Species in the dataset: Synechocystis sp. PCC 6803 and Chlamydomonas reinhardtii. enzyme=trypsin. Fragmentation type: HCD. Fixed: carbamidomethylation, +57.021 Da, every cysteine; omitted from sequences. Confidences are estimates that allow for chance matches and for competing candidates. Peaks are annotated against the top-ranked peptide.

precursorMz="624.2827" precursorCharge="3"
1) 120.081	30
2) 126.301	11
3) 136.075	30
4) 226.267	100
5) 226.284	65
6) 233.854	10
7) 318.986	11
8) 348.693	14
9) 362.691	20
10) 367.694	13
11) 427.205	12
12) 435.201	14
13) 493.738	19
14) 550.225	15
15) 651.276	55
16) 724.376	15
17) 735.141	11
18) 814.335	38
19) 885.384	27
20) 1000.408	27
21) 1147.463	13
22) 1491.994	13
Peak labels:
mz,ion
651.276,y5+
814.335,y6+
136.075,imm(Y)
120.081,imm(F)
1000.408,y8+
885.384,y7+
362.691,b7++
493.738,b9++
724.376,b7+
550.225,y4+
435.201,y3+
1147.463,y9+
Possible identities:
1. KTHNSGVFDAYTDEMR (0.90)
Modifications: none | Formula: C79H119N23O28S | Theoretical neutral mass: 1869.8316 Da | Explained intensity: 54% | Cleavages seen: 7 of 15 | Observed mass: 1869.826 Da | Order not fixed by the main ion series: K1-V7, E14-R16